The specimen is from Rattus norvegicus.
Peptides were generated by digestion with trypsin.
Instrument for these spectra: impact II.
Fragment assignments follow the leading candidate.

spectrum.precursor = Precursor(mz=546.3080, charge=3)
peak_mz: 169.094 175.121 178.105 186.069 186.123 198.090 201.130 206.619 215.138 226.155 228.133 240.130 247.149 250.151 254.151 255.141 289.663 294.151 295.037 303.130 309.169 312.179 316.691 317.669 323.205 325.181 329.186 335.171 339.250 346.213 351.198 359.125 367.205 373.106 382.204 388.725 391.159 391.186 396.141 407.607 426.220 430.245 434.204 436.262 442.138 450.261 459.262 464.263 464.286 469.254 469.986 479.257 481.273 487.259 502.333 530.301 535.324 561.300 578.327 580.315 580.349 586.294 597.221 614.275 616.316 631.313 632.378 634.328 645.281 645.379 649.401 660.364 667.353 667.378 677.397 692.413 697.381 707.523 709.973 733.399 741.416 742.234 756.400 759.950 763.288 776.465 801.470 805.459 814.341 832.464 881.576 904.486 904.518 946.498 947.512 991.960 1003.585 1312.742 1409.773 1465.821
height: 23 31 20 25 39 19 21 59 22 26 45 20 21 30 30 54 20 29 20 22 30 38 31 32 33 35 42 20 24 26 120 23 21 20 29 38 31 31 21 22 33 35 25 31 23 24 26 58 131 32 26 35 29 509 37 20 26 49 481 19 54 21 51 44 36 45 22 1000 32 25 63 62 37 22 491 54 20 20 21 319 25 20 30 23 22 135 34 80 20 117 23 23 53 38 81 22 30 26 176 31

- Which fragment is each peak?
  634.328 (y6) | 487.259 (y5) | 578.327 (b7) | 733.399 (y7) | 1409.773 (y14) | 464.286 (int PPGVI) | 351.198 (int GVPP) | 832.464 (y8) | 805.459 (b9) | 206.619 (y4-H2O(2+)) | 255.141 (y2-NH3) | 904.518 (b10) | 228.133 (b3) | 946.498 (y9) | 616.316 (y6-H2O) | 325.181 (b4) | 430.245 (y4) | 479.257 (b6) | 469.254 (y5-H2O) | 317.669 (y6(2+)) | 175.121 (y1) | 254.151 (int GVP) | 1003.585 (b11) | 481.273 (int PGVIN) | 346.213 (int VVF) | 1312.742 (y13) | 367.205 (y7(2+)) | 530.301 (y10(2+))

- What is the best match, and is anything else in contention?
  - AGVPPGVINVVFGTGPR (0.99)

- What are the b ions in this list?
  b3, b4, b6, b7, b9, b10 and b11.

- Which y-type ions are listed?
  y1, y4, y5, y6, y7, y8, y9, y10, y13 and y14.